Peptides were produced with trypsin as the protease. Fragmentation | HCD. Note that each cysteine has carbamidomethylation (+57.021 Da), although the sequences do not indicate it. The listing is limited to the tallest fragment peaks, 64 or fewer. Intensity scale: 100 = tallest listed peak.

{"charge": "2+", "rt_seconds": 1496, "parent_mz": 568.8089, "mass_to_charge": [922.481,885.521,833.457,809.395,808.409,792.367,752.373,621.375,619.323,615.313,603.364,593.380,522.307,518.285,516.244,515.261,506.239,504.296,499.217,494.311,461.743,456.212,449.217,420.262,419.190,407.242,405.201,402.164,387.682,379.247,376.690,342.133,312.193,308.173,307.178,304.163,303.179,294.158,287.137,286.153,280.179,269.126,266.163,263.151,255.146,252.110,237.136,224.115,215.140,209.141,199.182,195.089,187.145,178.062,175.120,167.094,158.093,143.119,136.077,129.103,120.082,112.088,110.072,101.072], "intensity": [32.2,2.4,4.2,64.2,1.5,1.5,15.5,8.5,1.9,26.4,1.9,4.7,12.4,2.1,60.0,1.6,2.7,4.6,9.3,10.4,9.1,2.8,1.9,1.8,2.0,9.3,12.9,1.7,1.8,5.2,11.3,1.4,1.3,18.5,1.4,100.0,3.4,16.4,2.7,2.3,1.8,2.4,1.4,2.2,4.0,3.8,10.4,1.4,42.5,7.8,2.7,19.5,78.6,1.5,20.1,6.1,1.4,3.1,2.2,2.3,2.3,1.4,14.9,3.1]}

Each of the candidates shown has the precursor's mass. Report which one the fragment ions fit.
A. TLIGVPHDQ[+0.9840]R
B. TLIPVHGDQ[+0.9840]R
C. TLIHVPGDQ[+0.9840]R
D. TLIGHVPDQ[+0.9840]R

(D)
Tally of matched b and y ions: 12 for A, 10 for B, 11 for C and 16 for D.

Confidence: secure
Peak annotations: y1 = 175.120 | y2 = 304.163 | y3 = 419.190 | y4 = 516.244 | y5 = 615.313 | y6 = 752.373 | y6 2+ = 376.690 | y7 = 809.395 | y7 2+ = 405.201 | y8 = 922.481 | y8 2+ = 461.743 | y9 2+ = 518.285 | b2 = 215.140 | b5 = 522.307 | b6 = 621.375 | b8 = 833.457 | y1-NH3 = 158.093 | y2-H2O = 286.153 | y2-NH3 = 287.137 | y3-NH3 = 402.164 | y4-NH3 = 499.217 | y7-NH3 = 792.367 | b5-H2O = 504.296 | b6-H2O = 603.364 | a2 = 187.145 | a5 = 494.311 | a6 = 593.380 | internal GH-CO = 167.094 | internal GH = 195.089 | internal HV-CO = 209.141 | internal HV = 237.136 | internal GHV = 294.158 | internal IGH = 308.173 | internal PDQ[+0.9840] = 342.133 | internal IGHV = 407.242 | internal HVPD = 449.217 | imm(H) = 110.072 | imm(R-NH3) = 112.088